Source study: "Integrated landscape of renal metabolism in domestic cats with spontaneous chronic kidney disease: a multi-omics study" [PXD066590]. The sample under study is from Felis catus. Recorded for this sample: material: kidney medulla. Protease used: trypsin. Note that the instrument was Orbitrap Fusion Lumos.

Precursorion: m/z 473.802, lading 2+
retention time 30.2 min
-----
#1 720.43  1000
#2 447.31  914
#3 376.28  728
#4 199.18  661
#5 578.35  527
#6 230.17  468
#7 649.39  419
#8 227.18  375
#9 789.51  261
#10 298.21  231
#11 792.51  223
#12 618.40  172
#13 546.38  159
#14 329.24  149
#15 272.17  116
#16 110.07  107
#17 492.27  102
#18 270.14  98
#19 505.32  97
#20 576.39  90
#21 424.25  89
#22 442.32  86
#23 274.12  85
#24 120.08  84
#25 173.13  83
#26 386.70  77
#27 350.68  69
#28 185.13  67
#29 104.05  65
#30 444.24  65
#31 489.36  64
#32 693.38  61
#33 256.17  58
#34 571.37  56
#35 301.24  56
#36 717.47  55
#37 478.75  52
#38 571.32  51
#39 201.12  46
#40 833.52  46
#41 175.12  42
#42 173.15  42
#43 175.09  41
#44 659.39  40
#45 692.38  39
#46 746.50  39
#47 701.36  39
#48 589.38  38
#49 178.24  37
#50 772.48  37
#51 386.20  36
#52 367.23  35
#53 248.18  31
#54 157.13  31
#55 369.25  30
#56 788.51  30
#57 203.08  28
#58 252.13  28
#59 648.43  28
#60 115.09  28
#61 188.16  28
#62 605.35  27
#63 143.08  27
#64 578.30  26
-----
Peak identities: 104.05 is imm. M, 115.09 is internal-AA-28, 143.08 is internal-AA, 157.13 is internal-IA-28, 175.09 is internal-AM-28, 185.13 is internal-IA, 199.18 is a2, 203.08 is internal-AM, 227.18 is b2, 230.17 is cleaved tag, 256.17 is internal-IAA, 274.12 is internal-AAM, 298.21 is b3, 369.25 is b4, 376.28 is y1, 447.31 is y2, 578.35 is y3, 649.39 is y4, 720.43 is y5, 833.52 is y6
Sequence: IIAAMAK(tmt)
Certainty: near certain, 99%
Modified residues: a TMT 6/10/11-plex tag on K7
Molecular formula: C40[13C]4H80N9[15N]O10S
Bonds covered: 6 of 6
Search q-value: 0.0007
Species: Felis catus
Precursor neutral mass: 945.589 Da